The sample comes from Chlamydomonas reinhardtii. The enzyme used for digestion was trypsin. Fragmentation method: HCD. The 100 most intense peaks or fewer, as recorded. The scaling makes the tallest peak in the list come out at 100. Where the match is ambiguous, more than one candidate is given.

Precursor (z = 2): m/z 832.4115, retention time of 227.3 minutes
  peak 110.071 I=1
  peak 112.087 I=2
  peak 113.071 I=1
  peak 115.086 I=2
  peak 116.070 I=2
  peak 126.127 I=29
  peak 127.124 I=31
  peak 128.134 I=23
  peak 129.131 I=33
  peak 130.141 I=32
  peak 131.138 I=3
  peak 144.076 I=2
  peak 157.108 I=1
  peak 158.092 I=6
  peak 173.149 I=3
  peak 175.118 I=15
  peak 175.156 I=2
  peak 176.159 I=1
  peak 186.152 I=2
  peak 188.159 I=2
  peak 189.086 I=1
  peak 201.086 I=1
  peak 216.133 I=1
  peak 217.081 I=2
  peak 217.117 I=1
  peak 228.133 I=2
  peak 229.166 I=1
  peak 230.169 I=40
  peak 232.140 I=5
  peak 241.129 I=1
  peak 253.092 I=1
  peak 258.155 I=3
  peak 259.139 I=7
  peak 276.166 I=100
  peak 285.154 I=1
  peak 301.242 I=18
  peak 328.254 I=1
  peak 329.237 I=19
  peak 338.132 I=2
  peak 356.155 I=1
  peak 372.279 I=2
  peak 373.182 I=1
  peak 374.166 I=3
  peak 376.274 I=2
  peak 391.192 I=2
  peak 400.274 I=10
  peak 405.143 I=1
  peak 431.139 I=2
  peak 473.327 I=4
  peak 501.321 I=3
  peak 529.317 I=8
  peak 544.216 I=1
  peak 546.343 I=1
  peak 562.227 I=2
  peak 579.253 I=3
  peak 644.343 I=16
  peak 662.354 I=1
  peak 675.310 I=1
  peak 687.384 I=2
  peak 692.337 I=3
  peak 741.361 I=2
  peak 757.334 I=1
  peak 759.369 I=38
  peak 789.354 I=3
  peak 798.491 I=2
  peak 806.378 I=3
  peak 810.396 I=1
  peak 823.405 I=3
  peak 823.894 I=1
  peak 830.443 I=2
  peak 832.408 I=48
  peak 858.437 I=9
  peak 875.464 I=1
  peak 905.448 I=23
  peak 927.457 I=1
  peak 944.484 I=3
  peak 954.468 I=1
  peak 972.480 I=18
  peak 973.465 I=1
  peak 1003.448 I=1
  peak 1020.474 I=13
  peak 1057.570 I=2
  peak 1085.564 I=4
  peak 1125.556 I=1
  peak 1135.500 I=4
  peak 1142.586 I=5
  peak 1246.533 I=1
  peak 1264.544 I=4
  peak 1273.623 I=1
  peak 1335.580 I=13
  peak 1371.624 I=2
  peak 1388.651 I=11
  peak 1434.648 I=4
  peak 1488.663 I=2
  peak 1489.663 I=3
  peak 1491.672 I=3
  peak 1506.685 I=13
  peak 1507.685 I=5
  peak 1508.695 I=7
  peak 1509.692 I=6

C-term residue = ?
Arginine (R)

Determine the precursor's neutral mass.
1662.808 Da [(m/z − 1.00728) × 2].

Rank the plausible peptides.
[TMT6plex]-VAEDDVNLGMDTR
Estimated probability: 99%
Alternative assignments: nothing close

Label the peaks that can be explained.
175.118 [y1], 276.166 [y2], 391.192 [y3], 579.253 [y5], 692.337 [y6], 806.378 [y7], 905.448 [y8], 1020.474 [y9], 1135.500 [y10], 1264.544 [y11], 1335.580 [y12], 329.237 [b1], 400.274 [b2], 529.317 [b3], 644.343 [b4], 759.369 [b5], 858.437 [b6], 972.480 [b7], 1085.564 [b8], 1142.586 [b9], 1273.623 [b10], 1388.651 [b11], 157.108 [y1-H2O], 158.092 [y1-NH3], 258.155 [y2-H2O], 259.139 [y2-NH3], 373.182 [y3-H2O], 374.166 [y3-NH3], 562.227 [y5-NH3], 675.310 [y6-NH3], 789.354 [y7-NH3], 1003.448 [y9-NH3], 1246.533 [y11-H2O], 741.361 [b5-H2O], 954.468 [b7-H2O], 1125.556 [b9-NH3], 1371.624 [b11-NH3], 301.242 [a1], 372.279 [a2], 501.321 [a3], 830.443 [a6], 944.484 [a7], 1057.570 [a8], 823.405 [p-H2O++], 823.894 [p-NH3++], 832.408 [p++], 189.086 [int(DT-CO)], 201.086 [int(AE)], 217.081 [int(DT)], 228.133 [int(NL)], 285.154 [int(NLG)], 405.143 [int(GMDT)], 431.139 [int(AEDD)], 112.087 [R-NH3 immonium], 230.169 [intact tag], 126.127 [tag reporter], 127.124 [tag reporter], 128.134 [tag reporter], 129.131 [tag reporter], 130.141 [tag reporter], 131.138 [tag reporter]

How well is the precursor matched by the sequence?
Error in ppm: -0.1 (calculated m/z 832.4116).

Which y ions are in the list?
y1, y2, y3, y5, y6, y7, y8, y9, y10, y11 and y12.

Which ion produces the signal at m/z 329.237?
The peak at m/z 329.237 belongs to b1, i.e. the first residue (V), charge 1+.

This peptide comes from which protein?
Calponin-homology (CH) domain-containing protein (CHLRE_17g704300v5, A0A2K3CP55), residues 576 to 588.